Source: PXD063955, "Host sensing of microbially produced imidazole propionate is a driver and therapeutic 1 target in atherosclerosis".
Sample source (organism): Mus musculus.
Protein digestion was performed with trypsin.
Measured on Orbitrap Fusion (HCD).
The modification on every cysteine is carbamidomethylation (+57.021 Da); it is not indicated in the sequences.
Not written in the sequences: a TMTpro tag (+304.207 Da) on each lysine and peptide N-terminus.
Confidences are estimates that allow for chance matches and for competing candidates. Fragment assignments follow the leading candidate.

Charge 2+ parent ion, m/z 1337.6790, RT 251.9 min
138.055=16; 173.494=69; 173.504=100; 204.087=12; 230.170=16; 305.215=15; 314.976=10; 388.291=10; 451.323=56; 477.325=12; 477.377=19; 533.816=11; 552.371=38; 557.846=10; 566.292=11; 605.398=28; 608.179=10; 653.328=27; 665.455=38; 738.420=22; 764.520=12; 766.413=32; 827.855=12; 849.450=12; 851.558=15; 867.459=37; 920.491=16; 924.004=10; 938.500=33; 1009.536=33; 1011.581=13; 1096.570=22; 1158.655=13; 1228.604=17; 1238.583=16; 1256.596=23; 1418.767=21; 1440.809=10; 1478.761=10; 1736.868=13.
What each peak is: 451.323 -> y1 +K | 552.371 -> y2 +T | 665.455 -> y3 +L | 764.520 -> y4 +V | 851.558 -> y5 +S | 1011.581 -> y6 +C | 1158.655 -> y7 +F | 1418.767 -> y9 +PY | 1736.868 -> y12 +ASC | 566.292 -> b2 +TC | 653.328 -> b3 +S | 766.413 -> b4 +L | 867.459 -> b5 +T | 938.500 -> b6 +A | 1009.536 -> b7 +A | 1096.570 -> b8 +S | 1256.596 -> b9 +C | 849.450 -> b5-H2O | 920.491 -> b6-H2O | 1238.583 -> b9-H2O | 738.420 -> a4 | 1228.604 -> a9 | 305.215 -> tag ion
ID: TCSLTAASCPYFCSVLTK
Posterior probability: 99%
Modifications: only the fixed ones
Molecular formula: C104[13C]14H190N24[15N]4O35S3
Precursor mass error: -1.0 ppm
Bonds covered: 15 of 17
Species: Mus musculus